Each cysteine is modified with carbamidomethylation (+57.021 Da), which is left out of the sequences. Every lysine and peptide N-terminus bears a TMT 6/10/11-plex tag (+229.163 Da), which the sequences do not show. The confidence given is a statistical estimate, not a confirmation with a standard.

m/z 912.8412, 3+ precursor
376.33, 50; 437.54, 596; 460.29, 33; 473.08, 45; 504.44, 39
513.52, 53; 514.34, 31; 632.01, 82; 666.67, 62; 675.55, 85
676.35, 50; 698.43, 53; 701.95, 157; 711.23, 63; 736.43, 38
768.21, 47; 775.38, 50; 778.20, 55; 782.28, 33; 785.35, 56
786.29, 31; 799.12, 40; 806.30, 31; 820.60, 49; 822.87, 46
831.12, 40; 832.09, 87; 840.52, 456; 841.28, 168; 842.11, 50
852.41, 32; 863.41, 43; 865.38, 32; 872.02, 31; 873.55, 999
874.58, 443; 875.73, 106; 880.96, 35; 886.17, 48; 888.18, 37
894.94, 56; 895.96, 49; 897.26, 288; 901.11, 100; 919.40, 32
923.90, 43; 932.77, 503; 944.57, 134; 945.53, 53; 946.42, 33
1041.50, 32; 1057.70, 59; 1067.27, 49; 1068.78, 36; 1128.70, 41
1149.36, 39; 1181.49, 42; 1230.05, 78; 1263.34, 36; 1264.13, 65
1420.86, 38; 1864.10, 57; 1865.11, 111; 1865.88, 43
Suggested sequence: AIVYSGVDDLSAQMLAPPGFVK [0.99]
PTMs: only the fixed ones; Formula: C120[13C]8H204N26[15N]2O35S; Calculated monoisotopic mass: 2735.4974 Da; Intensity explained: 64%; Protein match: Uncharacterized protein (PAPYR_10539, A0ABQ8U5Q3); Organism: Paratrimastix pyriformis
Assigned peaks:
* 376.33 = y(1)
* 873.55 = y(6)
* 437.54 = y(6)²⁺
* 944.57 = y(7)
* 1057.70 = y(8)
* 513.52 = b(3)
* 820.60 = b(6)
* 919.40 = b(7)
* 632.01 = b(10)²⁺
* 675.55 = b(11)²⁺
* 1420.86 = b(12)
* 840.52 = b(14)²⁺
* 897.26 = b(15)²⁺
* 1864.10 = b(16)
* 932.77 = b(16)²⁺
* 701.95 = b(12)-H2O²⁺
* 888.18 = b(15)-H2O²⁺
* 874.58 = y(6) M+1
* 945.53 = y(7) M+1

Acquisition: The specimen is from Paratrimastix pyriformis. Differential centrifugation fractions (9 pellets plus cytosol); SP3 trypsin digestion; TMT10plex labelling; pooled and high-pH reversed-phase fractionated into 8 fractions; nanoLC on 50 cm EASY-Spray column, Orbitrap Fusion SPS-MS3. The protease used was trypsin. Spectra from Orbitrap Fusion, fragmentation method CID. The fragment scans are low resolution (about ±0.5 m/z).